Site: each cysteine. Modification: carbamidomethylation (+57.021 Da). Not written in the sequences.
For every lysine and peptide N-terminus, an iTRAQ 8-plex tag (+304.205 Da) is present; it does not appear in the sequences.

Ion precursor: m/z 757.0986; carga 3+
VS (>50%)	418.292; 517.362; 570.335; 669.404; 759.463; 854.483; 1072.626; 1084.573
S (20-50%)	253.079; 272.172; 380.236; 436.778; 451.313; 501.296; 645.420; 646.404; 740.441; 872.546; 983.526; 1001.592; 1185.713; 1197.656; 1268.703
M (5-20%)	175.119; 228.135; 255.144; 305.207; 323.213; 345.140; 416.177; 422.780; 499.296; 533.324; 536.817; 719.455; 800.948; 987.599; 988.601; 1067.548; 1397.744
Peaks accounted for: 175.119 = y1; 228.135 = internal VQ; 255.144 = y2-NH3; 272.172 = y2; 345.140 = internal TEN; 416.177 = internal TENA; 418.292 = b1; 499.296 = y4; 517.362 = b2; 570.335 = y5; 645.420 = b3; 669.404 = y6; 740.441 = y7; 759.463 = b4; 854.483 = y8; 872.546 = b5; 983.526 = y9; 1001.592 = b6; 1067.548 = y10-NH3; 1072.626 = b7; 1084.573 = y10; 1185.713 = b8; 1197.656 = y11; 1268.703 = y12; 1397.744 = y13
Top hit: LVQNIEAITENAVANLPR [99%]
Molecular formula: C92[13C]7H169N28[15N]O31 | Theoretical neutral mass: 2268.2744 Da | Mass error: -0.2 ppm | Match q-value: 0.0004 | Protein match: Ribosomal protein L1 (PHATRDRAFT_26035, B7FTV8) | Position in protein: 228-245

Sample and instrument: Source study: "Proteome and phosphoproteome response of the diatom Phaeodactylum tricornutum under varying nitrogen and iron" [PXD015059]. The sample comes from Phaeodactylum tricornutum. Recorded for this sample: material: cells. The sample was digested using trypsin. The spectra were recorded on LTQ Orbitrap Velos.